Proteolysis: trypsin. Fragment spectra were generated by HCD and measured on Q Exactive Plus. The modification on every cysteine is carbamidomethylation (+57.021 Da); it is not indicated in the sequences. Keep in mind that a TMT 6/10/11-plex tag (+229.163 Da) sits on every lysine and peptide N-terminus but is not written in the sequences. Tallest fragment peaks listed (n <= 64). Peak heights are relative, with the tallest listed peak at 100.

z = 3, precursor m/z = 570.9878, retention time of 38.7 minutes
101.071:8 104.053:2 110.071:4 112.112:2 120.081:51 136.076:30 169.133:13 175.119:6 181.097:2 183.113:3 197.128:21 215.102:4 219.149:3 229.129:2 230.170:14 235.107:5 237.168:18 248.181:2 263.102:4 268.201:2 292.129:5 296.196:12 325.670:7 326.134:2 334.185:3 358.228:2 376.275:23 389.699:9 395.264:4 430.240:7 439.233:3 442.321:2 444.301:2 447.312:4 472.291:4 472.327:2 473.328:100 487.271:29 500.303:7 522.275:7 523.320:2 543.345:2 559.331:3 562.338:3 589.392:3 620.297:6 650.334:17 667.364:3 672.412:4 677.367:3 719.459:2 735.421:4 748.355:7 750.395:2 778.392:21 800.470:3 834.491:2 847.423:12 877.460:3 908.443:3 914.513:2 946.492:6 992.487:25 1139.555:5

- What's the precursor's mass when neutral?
  1709.942 Da. Working: subtract the proton mass 1.00728 from the m/z, then multiply by 3.

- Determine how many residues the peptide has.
  A total of 11 residues.

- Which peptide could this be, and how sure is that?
  GAEYQVDFVPK
Confidence: confident

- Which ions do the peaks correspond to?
  y_1 at 376.275; y_2 at 473.328; y_2^2 at 237.168; y_4 at 719.459; y_5 at 834.491; y_9^2 at 677.367; b_2 at 358.228; b_3 at 487.271; b_4 at 650.334; b_5 at 778.392; b_6 at 877.460; b_7 at 992.487; b_8 at 1139.555; a_5 at 750.395; internal VP-CO at 169.133; internal VP at 197.128; internal VD at 215.102; internal DF-CO at 235.107; internal DF at 263.102; internal YQ at 292.129; immonium Q at 101.071; immonium F at 120.081; immonium Y at 136.076; cleaved tag at 230.170